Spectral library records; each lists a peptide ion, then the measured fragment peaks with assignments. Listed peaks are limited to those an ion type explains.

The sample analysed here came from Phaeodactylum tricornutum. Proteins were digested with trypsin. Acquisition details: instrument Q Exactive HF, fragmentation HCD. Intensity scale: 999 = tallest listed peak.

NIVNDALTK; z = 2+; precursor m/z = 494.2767
129.102 526 y1-H2O
130.086 254 y1-NH3
147.113 377 y1
200.139 999 a2
228.134 184 b2
248.161 171 y2
301.114 163 int. NDA
329.144 113 int. VND
361.246 139 y3
400.183 153 int. VNDA
432.281 93 y4
661.346 117 y6
760.416 235 y7
Assignment confidence: 0.99